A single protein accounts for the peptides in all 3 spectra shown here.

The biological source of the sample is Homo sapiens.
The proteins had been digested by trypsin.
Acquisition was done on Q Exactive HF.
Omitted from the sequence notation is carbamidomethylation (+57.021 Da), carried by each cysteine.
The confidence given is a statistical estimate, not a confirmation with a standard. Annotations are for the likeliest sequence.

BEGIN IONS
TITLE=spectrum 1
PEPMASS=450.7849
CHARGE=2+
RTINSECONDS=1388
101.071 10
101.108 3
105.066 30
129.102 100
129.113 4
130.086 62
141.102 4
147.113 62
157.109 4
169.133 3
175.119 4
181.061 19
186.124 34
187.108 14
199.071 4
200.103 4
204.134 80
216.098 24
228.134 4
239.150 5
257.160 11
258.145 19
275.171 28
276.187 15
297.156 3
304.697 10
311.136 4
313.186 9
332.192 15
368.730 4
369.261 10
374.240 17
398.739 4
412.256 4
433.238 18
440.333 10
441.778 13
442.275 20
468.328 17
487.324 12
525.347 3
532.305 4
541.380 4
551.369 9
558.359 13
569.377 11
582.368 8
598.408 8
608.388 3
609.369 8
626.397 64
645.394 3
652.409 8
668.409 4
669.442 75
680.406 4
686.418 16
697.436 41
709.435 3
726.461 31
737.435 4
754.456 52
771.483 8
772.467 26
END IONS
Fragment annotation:
y1	147.113
y2	204.134
y3	275.171
y4	332.192
y5	433.238
y6	532.305
y7	645.394
b3	369.261
b4	468.328
b5	569.377
b6	626.397
b7	697.436
b8	754.456
y1-18	129.102
y1-17	130.086
y2-18	186.124
y2-17	187.108
y3-18	257.160
y3-17	258.145
b2-17	239.150
b5-18	551.369
b5-18^2	276.187
b6-18	608.388
b6-17	609.369
b6-18^2	304.697
b7-17	680.406
b8-17	737.435
b8-18^2	368.730
a1	129.113
a4	440.333
a5	541.380
a7	669.442
a8	726.461
p-18^2	441.778
p-17^2	442.275
imm(K)	101.108
Rank 1: RVLVTGAGK [99%]

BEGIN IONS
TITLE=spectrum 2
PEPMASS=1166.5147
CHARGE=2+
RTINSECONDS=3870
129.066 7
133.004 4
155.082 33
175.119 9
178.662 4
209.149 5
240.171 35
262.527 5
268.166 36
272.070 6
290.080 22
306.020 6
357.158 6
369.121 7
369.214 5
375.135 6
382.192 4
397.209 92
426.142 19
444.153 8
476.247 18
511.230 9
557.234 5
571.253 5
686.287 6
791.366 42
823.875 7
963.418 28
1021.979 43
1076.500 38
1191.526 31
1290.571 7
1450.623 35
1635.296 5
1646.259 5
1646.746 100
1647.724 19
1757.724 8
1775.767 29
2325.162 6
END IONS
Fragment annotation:
y1	175.119
y4	476.247
y6	791.366
y8	963.418
y9	1076.500
y10	1191.526
y12	1450.623
y14	1646.746
y14^2	823.875
y15	1775.767
y18^2	1021.979
b2	290.080
b4	444.153
b5	557.234
b6	686.287
b2-18	272.070
b3-18	369.121
b4-18	426.142
internal PG	155.082
internal PGI	268.166
internal PVC	357.158
internal CVD	375.135
internal PGIE	397.209
internal PVCVD	571.253
Rank 1: ECPGIEPVCVDLGDWEATER [99%]

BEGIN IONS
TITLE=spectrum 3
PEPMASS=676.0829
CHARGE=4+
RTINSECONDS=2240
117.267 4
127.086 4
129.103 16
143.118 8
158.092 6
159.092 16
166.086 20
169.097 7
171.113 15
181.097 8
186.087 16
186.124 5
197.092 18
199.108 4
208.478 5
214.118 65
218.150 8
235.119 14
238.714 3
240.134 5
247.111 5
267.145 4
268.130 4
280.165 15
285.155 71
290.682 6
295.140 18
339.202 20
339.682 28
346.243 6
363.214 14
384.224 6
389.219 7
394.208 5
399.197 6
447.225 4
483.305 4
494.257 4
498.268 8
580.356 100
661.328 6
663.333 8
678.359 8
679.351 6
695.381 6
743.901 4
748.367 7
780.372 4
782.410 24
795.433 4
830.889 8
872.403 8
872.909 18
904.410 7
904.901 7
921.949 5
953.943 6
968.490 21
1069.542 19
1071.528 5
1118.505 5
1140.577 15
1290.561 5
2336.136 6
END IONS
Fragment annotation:
y2	218.150
y3	346.243
y4	483.305
y5	580.356
y5^2	290.682
y6	695.381
y7	782.410
y8	968.490
y9	1069.542
y10	1140.577
y12^2	663.333
y14^2	780.372
y15^2	830.889
y16^2	904.410
y17^2	953.943
b2	214.118
b3	285.155
b4	384.224
b5	498.268
b8	795.433
y1-18	129.103
y6-17^2	339.682
y14-64^2	748.367
y16-64^2	872.403
y17-64^2	921.949
b2-17	197.092
b3-18	267.145
b3-17	268.130
b7-18	678.359
a2	186.124
internal AV-28	143.118
internal NA-28	158.092
internal AV	171.113
internal PT-18	181.097
internal NA	186.087
internal PT	199.108
internal PH	235.119
internal VM(ox)	247.111
internal PHK	363.214
internal NAVN	399.197
internal TVVM(ox)	447.225
imm(W)	159.092
Rank 1: VNAVNPTVVM(ox)TSM(ox)GQATWSDPHKAK [99%]

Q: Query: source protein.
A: L-xylulose reductase (DCXR, Q7Z4W1).

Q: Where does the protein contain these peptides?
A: RVLVTGAGK (9-17), ECPGIEPVCVDLGDWEATER (50-69), VNAVNPTVVMTSMGQATWSDPHKAK (174-198).

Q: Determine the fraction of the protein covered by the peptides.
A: Out of 244 residues, 54; that is 22%.